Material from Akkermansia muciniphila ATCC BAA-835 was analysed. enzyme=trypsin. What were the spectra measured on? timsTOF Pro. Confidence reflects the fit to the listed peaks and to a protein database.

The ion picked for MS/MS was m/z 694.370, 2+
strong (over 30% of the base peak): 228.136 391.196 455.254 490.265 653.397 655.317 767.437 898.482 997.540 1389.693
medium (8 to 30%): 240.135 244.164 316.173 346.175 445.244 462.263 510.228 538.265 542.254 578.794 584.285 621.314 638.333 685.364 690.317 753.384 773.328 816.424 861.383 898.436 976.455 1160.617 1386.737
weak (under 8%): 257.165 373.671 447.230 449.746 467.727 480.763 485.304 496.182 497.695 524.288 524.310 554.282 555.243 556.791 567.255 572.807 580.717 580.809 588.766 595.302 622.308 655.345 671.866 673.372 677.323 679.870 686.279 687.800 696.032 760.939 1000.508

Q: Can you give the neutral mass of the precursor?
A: 1386.725 Da, obtained as 2 × (m/z − 1.00728).

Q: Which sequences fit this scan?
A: LNYVMNPAAVAPK
Certainty: high, 99%

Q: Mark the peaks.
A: 228.136 b2, 240.135 int(PAA), 244.164 y2, 391.196 b3, 449.746 y9^2+, 485.304 y5, 490.265 b4, 580.809 y11^2+, 621.314 b5, 653.397 y7, 685.364 parent-H2O^2+, 767.437 y8, 898.482 y9, 997.540 y10, 1160.617 y11